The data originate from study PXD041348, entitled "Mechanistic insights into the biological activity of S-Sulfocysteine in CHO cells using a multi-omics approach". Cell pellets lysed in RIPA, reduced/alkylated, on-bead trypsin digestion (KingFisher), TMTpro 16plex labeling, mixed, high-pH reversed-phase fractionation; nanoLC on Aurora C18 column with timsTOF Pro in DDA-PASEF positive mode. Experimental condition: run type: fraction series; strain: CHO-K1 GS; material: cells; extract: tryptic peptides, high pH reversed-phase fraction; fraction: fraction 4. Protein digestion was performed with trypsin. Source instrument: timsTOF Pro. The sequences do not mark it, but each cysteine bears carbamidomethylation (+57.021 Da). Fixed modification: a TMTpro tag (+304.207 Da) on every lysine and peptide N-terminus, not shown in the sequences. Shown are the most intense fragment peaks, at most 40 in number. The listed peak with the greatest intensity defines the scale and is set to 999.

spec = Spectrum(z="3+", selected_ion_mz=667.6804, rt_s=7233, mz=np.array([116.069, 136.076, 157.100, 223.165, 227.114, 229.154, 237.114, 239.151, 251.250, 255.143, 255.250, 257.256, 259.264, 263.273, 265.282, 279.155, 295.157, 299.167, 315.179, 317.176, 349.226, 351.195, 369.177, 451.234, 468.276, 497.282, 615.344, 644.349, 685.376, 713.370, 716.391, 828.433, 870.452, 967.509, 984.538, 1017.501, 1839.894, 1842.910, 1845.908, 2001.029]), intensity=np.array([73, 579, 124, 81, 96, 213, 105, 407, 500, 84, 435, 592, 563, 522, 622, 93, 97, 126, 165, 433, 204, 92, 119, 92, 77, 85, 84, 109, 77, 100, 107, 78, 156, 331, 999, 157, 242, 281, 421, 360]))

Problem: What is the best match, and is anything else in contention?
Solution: YFTWDPSRFPQPR
Confidence: very strong

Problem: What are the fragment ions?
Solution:
136.08: imm Y
255.14: y2-17
468.28: b1
497.28: y4
615.34: b2
644.35: y5
713.37: internal PSRFPQ
716.39: b3
870.45: y7-17
967.51: y8-17
984.54: y8
1017.50: b5
2001.03: p